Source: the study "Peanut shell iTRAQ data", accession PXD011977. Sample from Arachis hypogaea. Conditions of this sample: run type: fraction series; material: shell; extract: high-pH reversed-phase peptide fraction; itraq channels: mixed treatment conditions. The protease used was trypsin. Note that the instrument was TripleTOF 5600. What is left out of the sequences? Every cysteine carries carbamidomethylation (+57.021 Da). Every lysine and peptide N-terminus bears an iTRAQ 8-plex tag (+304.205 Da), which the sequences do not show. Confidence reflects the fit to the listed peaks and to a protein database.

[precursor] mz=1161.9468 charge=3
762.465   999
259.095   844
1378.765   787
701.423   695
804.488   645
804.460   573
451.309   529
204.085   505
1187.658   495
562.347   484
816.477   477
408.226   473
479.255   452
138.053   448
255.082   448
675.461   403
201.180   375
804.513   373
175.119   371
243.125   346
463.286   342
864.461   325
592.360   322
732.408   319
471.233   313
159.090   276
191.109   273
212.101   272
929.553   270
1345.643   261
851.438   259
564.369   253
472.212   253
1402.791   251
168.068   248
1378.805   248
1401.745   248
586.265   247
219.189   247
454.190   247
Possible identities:
1. GTVLEPNYSLPPNVALLTLEELDGGSVLLR (prob. 0.90)
PTMs: only the fixed ones
Elemental formula: C150[13C]7H259N38[15N]O49
Cleavages seen: 8 of 29
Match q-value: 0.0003
Order taken from the database: G1-T2, L4-E5, P6-L10, P11-L17, T18-E21, L22-D23, G24-L29
Peak assignments: 175.12 y(1); 408.23 int(PPNV); 463.29 b(2); 562.35 b(3); 701.42 y(7); 804.49 b(5); 929.55 y(9); 1378.77 b(10); 1401.75 y(13)